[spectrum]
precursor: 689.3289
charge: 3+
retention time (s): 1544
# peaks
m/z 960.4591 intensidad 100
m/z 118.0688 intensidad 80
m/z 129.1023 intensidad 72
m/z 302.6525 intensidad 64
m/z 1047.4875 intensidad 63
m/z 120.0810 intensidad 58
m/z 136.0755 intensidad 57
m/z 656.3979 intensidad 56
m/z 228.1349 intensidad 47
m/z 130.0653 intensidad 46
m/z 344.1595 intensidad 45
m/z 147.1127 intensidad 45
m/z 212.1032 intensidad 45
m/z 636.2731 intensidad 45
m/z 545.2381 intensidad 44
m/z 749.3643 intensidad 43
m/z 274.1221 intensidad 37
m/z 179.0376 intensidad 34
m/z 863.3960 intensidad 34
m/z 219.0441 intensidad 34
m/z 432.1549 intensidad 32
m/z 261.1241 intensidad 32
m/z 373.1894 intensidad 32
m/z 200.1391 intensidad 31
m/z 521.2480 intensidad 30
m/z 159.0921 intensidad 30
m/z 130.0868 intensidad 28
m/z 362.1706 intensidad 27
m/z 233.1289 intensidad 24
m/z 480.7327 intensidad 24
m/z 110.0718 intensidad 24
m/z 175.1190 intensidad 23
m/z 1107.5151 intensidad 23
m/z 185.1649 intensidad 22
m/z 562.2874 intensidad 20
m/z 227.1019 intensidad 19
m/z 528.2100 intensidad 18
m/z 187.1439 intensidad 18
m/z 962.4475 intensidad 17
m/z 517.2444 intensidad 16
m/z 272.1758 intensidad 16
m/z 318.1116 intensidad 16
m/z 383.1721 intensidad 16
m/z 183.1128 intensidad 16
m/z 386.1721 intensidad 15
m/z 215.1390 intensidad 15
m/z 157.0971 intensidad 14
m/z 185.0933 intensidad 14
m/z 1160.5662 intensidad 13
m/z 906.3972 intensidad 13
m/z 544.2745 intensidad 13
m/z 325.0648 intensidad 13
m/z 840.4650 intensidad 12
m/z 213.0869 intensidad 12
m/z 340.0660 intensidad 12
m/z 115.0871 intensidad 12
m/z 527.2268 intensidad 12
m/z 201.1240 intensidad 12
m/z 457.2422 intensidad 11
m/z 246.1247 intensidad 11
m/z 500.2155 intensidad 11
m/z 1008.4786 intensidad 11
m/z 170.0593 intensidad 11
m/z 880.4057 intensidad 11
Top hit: C[+57.0215]GVN[+0.9840]IPYTISPNIDC[+57.0215]SRV (confidence 35%)
Peak assignments: 960.4591 (y8); 1047.4875 (y9); 136.0755 (immonium Y); 344.1595 (int PYT-H2O); 636.2731 (y5); 545.2381 (b5); 749.3643 (y6); 863.3960 (y7); 432.1549 (b4); 261.1241 (y4++); 521.2480 (y4); 362.1706 (int PYT); 480.7327 (y8++); 562.2874 (int PYTIS); 528.2100 (b5-NH3); 517.2444 (a5); 1160.5662 (y10); 906.3972 (b8); 527.2268 (b5-H2O)

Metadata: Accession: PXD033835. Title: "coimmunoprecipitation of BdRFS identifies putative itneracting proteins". The biological source of the sample is Brachypodium distachyon. Experimental condition: material: leaf; health: healthy; extract: co-immunoprecipitation eluate, in-gel trypsin digest. Peptides were generated by digestion with trypsin. Instrument = Q Exactive HF; fragmentation = HCD.